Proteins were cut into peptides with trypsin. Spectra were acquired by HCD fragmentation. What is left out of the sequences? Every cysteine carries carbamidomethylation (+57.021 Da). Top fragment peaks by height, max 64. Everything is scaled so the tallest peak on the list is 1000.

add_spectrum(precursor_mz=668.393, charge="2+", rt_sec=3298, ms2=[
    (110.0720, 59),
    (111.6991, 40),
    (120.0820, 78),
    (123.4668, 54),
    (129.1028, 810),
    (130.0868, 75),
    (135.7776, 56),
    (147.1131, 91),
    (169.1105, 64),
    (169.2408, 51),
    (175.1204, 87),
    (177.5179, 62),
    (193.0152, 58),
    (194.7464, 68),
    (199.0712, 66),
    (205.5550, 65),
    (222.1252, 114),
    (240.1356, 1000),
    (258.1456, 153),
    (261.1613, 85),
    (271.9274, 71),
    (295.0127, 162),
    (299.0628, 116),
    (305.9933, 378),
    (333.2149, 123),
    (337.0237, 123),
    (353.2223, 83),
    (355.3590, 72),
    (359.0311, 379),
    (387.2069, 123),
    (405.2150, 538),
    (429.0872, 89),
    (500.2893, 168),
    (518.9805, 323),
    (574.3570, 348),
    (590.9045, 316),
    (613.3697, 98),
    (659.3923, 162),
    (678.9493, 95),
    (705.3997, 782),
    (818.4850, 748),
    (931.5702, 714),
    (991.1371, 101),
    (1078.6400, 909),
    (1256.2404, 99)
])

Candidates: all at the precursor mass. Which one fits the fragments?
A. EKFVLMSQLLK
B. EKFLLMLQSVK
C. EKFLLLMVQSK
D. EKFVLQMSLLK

B, i.e. EKFLLMLQSVK. Number of matched b and y ions: 5 for A, 9 for B, 7 for C and 5 for D.

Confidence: very strong, 99%
Fragment annotation:
  147.1131 y(1) +K
  333.2149 y(3) +SV
  574.3570 y(5) +LQ
  705.3997 y(6) +M
  818.4850 y(7) +L
  931.5702 y(8) +L
  1078.6400 y(9) +F
  258.1456 b(2) +EK
  405.2150 b(3) +F
  129.1028 y(1)-H2O
  130.0868 y(1)-NH3
  240.1356 b(2)-H2O
  387.2069 b(3)-H2O
  500.2893 b(4)-H2O
  613.3697 b(5)-H2O
  659.3923 precursor-H2O(2+)
  261.1613 int(FL)
  120.0820 imm(F)